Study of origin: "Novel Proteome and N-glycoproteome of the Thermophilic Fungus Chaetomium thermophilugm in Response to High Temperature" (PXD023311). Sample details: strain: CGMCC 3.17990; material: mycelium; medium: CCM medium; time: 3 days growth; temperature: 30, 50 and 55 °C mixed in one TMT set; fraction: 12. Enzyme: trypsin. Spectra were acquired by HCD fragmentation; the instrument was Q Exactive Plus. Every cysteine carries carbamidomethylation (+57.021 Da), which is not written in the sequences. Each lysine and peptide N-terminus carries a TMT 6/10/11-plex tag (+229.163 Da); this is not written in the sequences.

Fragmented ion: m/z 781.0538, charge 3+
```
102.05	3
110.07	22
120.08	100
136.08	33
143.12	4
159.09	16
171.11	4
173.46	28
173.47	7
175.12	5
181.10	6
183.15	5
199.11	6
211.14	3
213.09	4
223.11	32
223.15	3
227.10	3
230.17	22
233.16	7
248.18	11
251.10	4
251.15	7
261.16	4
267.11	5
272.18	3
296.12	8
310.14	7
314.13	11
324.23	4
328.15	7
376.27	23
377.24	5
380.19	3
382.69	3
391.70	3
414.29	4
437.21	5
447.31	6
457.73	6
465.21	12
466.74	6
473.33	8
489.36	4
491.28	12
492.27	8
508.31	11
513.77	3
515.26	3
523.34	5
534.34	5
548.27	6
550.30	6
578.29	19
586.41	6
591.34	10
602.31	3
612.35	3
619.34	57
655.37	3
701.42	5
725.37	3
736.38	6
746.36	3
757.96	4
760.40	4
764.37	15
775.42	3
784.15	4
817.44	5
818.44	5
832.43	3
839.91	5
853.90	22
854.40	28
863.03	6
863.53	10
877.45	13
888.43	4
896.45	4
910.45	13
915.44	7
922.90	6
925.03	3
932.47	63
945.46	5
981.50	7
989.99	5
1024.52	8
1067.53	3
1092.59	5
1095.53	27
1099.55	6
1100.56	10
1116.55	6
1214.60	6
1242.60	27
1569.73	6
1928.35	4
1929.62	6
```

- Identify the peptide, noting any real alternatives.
  FNQPTN(deam)YFPTEHLWIFG, probability 98%

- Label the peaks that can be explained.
  * 102.05 = imm E
* 110.07 = imm H
* 120.08 = imm F
* 136.08 = imm Y
* 159.09 = imm W
* 171.11 = PT-CO internal
* 181.10 = PT-H2O internal
* 199.11 = PT internal
* 223.11 = y2
* 223.15 = HL-CO internal
* 230.17 = cleaved tag
* 233.16 = IF-CO internal
* 251.15 = HL internal
* 261.16 = IF internal
* 267.11 = EH internal
* 296.12 = PTN(deam)-H2O internal
* 310.14 = PTE-H2O internal
* 314.13 = PTN(deam) internal
* 328.15 = PTE internal
* 377.24 = b1
* 380.19 = EHL internal
* 465.21 = PTEH internal
* 491.28 = b2
* 578.29 = PTEHL internal
* 591.34 = a3
* 602.31 = b3-NH3
* 619.34 = b3
* 764.37 = PTEHLW internal
* 817.44 = b5
* 853.90 = b12++
* 854.40 = b12++ M+1
* 910.45 = b13++
* 915.44 = b6-NH3
* 932.47 = b6
* 1067.53 = a7
* 1095.53 = b7
* 1099.55 = y9
* 1214.60 = a8
* 1242.60 = b8
* 1569.73 = b11

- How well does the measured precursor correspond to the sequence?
  The calculated m/z equals 781.0545; accordingly, the error equals -1.0 ppm.

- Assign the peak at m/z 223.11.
  That's y2 at m/z 223.11, in other words the last 2 residues (FG), charge 1+.

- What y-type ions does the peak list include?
  y2 and y9.

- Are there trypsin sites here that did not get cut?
  No missed sites.